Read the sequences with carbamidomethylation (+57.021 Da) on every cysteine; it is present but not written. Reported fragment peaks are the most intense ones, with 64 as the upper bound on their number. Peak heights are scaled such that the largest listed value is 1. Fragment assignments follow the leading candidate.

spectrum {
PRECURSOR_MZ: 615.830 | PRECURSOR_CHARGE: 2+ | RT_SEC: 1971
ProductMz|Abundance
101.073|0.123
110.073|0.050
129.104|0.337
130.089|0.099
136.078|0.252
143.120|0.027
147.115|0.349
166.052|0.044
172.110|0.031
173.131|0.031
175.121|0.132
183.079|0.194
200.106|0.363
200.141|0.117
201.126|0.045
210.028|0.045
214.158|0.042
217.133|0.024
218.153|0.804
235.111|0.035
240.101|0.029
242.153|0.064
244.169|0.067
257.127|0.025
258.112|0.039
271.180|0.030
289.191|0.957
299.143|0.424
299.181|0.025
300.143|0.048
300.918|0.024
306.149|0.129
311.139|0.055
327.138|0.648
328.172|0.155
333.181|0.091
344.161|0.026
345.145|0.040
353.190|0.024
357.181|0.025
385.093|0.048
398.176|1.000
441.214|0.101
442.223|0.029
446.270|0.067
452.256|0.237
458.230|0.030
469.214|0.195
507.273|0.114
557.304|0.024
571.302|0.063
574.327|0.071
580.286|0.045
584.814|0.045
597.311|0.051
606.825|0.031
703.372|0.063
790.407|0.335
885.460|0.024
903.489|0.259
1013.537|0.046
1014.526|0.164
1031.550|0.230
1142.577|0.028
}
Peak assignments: 101.07 is imm Q, 129.10 is y1-H2O, 130.09 is y1-NH3, 147.12 is y1, 172.11 is a2, 183.08 is b2-NH3, 200.11 is b2, 200.14 is y2-H2O, 201.13 is y2-NH3, 218.15 is y2, 311.14 is b3-NH3, 333.18 is y3, 345.15 is SEQ internal, 357.18 is QID internal, 446.27 is y4, 458.23 is QLSE internal, 507.27 is y9-H2O 2+, 557.30 is y5-NH3, 571.30 is y10-H2O 2+, 574.33 is y5, 606.83 is precursor-H2O 2+, 703.37 is y6, 790.41 is y7, 903.49 is y8, 1013.54 is y9-H2O, 1014.53 is y9-NH3, 1031.55 is y9, 1142.58 is y10-NH3
Peptide call: AQQLSEQIDAK
Match confidence: confident
Modified residues: none
Calculated monoisotopic mass: 1229.6252 Da
Bonds covered: 9 of 10
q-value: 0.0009
Residues the ladder does not order: A1-Q2

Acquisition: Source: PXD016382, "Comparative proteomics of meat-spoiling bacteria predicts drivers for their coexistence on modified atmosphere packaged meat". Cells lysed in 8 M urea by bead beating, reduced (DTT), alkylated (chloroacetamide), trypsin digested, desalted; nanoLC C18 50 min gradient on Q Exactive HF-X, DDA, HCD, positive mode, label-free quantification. The sample: material: bacterial cells; medium: meat simulation medium; time: exponential growth phase. Proteolysis: trypsin. Acquisition: HCD on Q Exactive HF-X.